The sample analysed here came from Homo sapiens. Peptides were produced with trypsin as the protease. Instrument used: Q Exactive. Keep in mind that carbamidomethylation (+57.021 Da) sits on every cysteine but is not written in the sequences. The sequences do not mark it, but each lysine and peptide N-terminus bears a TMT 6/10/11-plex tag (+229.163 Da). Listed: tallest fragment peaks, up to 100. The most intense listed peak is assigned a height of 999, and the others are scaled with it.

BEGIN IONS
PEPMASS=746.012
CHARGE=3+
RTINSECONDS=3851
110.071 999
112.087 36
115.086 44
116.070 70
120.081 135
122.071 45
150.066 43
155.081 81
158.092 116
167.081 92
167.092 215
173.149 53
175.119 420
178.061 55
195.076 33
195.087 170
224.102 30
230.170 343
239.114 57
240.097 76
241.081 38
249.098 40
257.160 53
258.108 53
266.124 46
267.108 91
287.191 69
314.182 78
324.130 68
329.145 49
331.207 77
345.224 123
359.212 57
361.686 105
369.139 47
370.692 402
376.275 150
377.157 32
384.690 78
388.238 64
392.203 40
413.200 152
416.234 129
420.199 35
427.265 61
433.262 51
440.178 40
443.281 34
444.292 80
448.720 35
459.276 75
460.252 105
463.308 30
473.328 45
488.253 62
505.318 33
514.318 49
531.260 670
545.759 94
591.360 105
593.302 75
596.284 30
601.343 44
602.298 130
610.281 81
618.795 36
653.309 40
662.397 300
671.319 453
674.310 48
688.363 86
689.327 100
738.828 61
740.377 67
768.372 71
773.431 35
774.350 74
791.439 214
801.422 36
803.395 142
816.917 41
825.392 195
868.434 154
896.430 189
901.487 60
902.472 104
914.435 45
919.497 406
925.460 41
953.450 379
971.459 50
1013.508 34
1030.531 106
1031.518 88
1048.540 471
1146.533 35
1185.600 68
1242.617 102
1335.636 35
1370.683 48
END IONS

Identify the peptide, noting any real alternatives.
GEDAS[Phospho]PGAGHEQEAFLGVR
Posterior probability: 99%
Other contenders: -

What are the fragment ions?
110.071 imm. H, 112.087 imm. R-NH3, 120.081 imm. F, 155.081 int. PG, 158.092 y1-NH3, 167.092 int. GH-CO, 175.119 y1, 195.087 int. GH, 230.170 intact tag, 239.114 int. HE-CO, 240.097 int. EQ-H2O, 249.098 int. HE-H2O, 257.160 y2-NH3, 258.108 int. EQ, 266.124 int. AGH, 267.108 int. HE, 287.191 b1, 314.182 y3-NH3, 324.130 int. GHE, 329.145 int. QEA, 331.207 y3, 388.238 a2, 416.234 b2, 420.199 int. PGAGH, 427.265 y4-NH3, 444.292 y4, 460.252 y8++, 531.260 b3, 545.759 b10-H3PO4++, 591.360 y5, 593.302 y10++, 602.298 b4, 610.281 b11-H3PO4++, 662.397 y6, 671.319 b5-H3PO4, 674.310 b12-H3PO4++, 738.828 b13-H3PO4++, 768.372 b6-H3PO4, 773.431 y7-H2O, 774.350 b14-H3PO4++, 791.439 y7, 825.392 b7-H3PO4, 896.430 b8-H3PO4, 901.487 y8-H2O, 902.472 y8-NH3, 919.497 y8, 953.450 b9-H3PO4, 1030.531 y9-H2O, 1031.518 y9-NH3, 1048.540 y9, 1185.600 y10, 1242.617 y11, 1370.683 y13